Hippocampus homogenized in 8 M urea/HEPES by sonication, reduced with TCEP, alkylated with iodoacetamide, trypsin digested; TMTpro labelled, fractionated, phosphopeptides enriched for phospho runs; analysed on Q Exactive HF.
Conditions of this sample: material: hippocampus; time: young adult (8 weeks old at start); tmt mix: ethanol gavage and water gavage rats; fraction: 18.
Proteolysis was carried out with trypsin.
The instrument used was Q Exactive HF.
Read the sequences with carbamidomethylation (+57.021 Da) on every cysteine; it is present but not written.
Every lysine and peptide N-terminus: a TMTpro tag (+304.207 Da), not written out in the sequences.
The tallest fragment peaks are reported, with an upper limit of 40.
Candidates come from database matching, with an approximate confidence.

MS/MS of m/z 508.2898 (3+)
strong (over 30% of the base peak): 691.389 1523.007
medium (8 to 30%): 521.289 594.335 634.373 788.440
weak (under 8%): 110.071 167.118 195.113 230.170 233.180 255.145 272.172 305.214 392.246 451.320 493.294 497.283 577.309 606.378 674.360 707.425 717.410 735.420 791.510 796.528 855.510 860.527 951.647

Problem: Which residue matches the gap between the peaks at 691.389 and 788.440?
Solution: The gap amounts to 97.051; the matching residue is proline (P) at residue mass 97.053.

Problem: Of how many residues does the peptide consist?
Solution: Number of residues: 11.

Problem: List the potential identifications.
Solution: SEITPPPPQPR [very strong, 99%]

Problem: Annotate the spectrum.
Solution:
167.12	int PP-CO
195.11	int PP
255.15	y2-NH3+
272.17	y2+
305.21	whole tag
392.25	b1+
493.29	a2+
497.28	y4+
521.29	b2+
577.31	y5-NH3+
594.34	y5+
606.38	a3+
634.37	b3+
674.36	y6-NH3+
691.39	y6+
707.43	a4+
717.41	b4-H2O+
735.42	b4+
788.44	y7+

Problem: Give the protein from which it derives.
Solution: Dihydrolipoamide acetyltransferase component of pyruvate dehydrogenase complex (Dbt, F7EMY8), residues 223 to 233.

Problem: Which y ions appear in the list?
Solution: y2, y4, y5, y6 and y7.

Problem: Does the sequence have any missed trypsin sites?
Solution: Count: 0.